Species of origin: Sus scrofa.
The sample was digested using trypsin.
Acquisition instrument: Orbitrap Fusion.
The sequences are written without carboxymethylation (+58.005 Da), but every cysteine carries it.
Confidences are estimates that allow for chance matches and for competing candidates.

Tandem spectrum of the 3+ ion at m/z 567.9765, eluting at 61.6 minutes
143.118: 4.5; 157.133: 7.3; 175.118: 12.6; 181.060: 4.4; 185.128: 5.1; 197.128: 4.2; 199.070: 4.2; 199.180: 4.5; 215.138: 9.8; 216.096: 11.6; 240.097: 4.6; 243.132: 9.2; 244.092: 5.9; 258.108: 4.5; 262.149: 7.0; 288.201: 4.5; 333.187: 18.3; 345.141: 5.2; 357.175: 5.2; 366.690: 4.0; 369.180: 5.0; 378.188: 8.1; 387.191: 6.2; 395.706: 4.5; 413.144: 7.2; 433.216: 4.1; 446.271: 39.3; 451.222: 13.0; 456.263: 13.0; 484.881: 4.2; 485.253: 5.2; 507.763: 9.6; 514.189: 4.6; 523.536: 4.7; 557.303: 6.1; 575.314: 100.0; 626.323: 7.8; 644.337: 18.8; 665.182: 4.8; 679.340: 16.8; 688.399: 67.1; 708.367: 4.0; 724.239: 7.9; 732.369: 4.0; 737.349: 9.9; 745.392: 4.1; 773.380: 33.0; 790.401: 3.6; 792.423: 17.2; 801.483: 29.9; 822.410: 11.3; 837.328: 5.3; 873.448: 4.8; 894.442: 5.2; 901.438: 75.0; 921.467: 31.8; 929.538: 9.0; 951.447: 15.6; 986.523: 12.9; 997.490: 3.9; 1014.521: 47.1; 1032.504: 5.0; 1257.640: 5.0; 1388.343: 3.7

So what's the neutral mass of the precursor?
It is 1700.908 Da, since (m/z − 1.00728) × 3 gives that value.

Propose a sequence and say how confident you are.
* ARVESTEQLIEIASR: 0.99

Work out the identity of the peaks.
175.118 [y1], 262.149 [y2], 333.187 [y3], 446.271 [y4], 575.314 [y5], 688.399 [y6], 801.483 [y7], 929.538 [y8], 644.337 [b6], 773.380 [b7], 387.191 [b7^2+], 901.438 [b8], 451.222 [b8^2+], 1014.521 [b9], 507.763 [b9^2+], 557.303 [y5-H2O], 626.323 [b6-H2O], 378.188 [b7-H2O^2+], 997.490 [b9-NH3], 986.523 [a9], 157.133 [int. IA-CO], 185.128 [int. IA], 215.138 [int. IE-CO], 240.097 [int. EQ-H2O], 243.132 [int. IE], 258.108 [int. EQ]

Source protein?
Laminin subunit gamma-1 (A0A8D1DTR8), residues 1135 to 1149 (other genes whose proteins hold it: 3).

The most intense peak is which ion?
The signal at m/z 575.314 is annotated y5: the last 5 residues (EIASR), charge 1+.

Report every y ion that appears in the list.
y1, y2, y3, y4, y5, y6, y7 and y8.

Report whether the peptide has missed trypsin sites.
The count is 1, after R2.